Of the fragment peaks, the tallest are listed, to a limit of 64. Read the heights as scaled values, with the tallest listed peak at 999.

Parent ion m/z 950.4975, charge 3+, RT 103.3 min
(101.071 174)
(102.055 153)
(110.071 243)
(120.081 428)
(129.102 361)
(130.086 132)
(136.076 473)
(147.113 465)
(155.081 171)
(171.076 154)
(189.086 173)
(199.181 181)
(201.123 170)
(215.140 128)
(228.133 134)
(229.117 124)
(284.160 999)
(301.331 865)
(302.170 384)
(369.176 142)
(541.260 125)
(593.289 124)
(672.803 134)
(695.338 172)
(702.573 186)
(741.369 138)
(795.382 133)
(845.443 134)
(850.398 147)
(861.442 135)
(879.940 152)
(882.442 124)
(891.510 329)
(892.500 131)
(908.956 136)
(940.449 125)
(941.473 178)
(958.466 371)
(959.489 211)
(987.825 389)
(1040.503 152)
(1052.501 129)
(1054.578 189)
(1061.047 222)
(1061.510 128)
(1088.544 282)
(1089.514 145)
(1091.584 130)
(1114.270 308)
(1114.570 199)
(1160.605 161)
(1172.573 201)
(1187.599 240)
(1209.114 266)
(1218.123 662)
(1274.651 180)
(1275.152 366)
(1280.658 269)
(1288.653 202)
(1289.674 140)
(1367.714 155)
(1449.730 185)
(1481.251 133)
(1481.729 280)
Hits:
1. STLIN(deam)SLFLTDLYSPEYPGPSHRIK: 85%
2. another sequence or form: 15%
Mods: deamidation on N5
Formula: C131H201N31O40
Precursor error: +2.1 ppm
Share of listed intensity explained: 46%
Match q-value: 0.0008
From protein: Septin-7 (Septin7, O55131)
Residues: 63-87
Order not fixed by the main ion series: S1-T2, S6-T10, D11-Y13, P15-E16, P18-I24
Peak identities:
  102.055 imm. E
  110.071 imm. H
  120.081 imm. F
  129.102 y1-H2O
  130.086 y1-NH3
  136.076 imm. Y
  147.113 y1
  171.076 b2-H2O
  189.086 b2
  284.160 b3-H2O
  302.170 b3
  879.940 y15^2
  891.510 y8
  1054.578 y9
  1091.584 b10
  1160.605 y20^2
  1209.114 y21-H2O^2
  1218.123 y21^2
  1274.651 y22^2
  1275.152 y22^2+i
  1280.658 y11
  1367.714 y12

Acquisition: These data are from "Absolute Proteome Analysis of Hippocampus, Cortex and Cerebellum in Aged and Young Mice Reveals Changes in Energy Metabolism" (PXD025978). Origin (species): Mus musculus. Recorded for this sample: strain: C57BL/10J; extract: SDS lysate, MED FASP LysC and trypsin digest. The peptides come from proteins digested with trypsin. Fragment spectra were generated by HCD and measured on Q Exactive HF.